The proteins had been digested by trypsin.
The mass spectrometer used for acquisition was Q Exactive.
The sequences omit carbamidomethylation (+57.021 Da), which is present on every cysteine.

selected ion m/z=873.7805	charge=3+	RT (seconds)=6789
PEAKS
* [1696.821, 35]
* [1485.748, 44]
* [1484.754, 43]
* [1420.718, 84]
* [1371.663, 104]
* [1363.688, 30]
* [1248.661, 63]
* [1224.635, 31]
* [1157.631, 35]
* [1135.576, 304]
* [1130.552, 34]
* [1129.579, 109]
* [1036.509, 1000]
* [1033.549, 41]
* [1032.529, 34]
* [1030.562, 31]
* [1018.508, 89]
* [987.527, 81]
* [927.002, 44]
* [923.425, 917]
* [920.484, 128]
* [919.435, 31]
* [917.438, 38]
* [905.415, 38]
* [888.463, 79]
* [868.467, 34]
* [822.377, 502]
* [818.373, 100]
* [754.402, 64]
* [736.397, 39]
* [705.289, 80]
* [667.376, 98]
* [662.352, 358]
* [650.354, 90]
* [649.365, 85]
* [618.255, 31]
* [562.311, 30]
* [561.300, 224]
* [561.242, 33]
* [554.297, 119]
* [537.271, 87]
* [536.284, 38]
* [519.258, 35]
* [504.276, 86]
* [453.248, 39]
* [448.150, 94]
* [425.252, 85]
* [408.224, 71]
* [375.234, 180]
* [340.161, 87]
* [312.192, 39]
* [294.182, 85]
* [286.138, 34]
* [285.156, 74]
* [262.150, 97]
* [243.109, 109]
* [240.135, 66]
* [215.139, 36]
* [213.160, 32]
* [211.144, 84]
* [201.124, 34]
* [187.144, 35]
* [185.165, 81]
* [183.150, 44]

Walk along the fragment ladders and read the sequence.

For the precursor at m/z 873.7805 in charge state 3+, the neutral mass is 2618.320 Da.

y series, C-terminal residue first, counted from water plus a proton (19.018):
y2 262.150: +243.132 = a gap that could be D + K, or R + S
y3 375.234: +113.084 = L/I
y4 504.276: +129.042 = E
y5 561.300: +57.024 = G
y6 662.352: +101.052 = T
y7 822.377: +160.025 = C(+57.02)
y8 923.425: +101.048 = T
y9 1036.509: +113.084 = L/I
y10 1135.576: +99.067 = V
y11 1248.661: +113.085 = L/I
y12 1363.688: +115.027 = D
y13 1420.718: +57.030 = G
Remainder from the last y ion to MH+: 1198.61 = an unresolved gap

The b series is read from the N-terminus and starts from a proton (1.007):
b 243.109: +242.102 = a gap that could be N + Q
b 340.161: +97.052 = P
b 453.248: +113.087 = L/I
b 554.297: +101.049 = T
b 667.376: +113.079 = L/I
b 754.402: +87.026 = S
b 1371.663: +617.261 = an unresolved gap
b 1484.754: +113.091 = L/I

Given the precursor mass, the b ion at 754.402 and the y ion at 1420.718 break bonds that are 445.21 apart: an unresolved gap

From these steps alone: [gap 242.102]PLTLS[gap 445.21]GDLVLTCTGEL[gap 243.132]. L = Leu or Ile.

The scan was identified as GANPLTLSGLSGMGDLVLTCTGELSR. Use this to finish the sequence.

Gap 242.102 -> GAN (242.102)
Gap 445.21 -> GLSGM (445.200)
Gap 243.132 -> SR (243.133)
Total: 2618.304 Da calculated, 2618.320 Da from the precursor.

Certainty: 90%
Annotation: 262.150: y2, 375.234: y3, 504.276: y4, 561.300: y5, 662.352: y6, 822.377: y7, 923.425: y8, 1036.509: y9, 1135.576: y10, 1248.661: y11, 1363.688: y12, 1420.718: y13, 243.109: b3, 340.161: b4, 453.248: b5, 554.297: b6, 667.376: b7, 754.402: b8, 1371.663: b15, 1484.754: b16, 905.415: y8-H2O, 1018.508: y9-H2O, 536.284: b6-H2O, 537.271: b6-NH3, 649.365: b7-H2O, 650.354: b7-NH3, 736.397: b8-H2O, 425.252: a5, 183.150: internal-PL-CO, 185.165: internal-LV-CO, 187.144: internal-LT-CO, 201.124: internal-LS, 211.144: internal-PL, 213.160: internal-LV, 215.139: internal-LT, 286.138: internal-GDL, 294.182: internal-PLT-H2O, 312.192: internal-PLT, 448.150: internal-CTGE, 1485.748: b16+i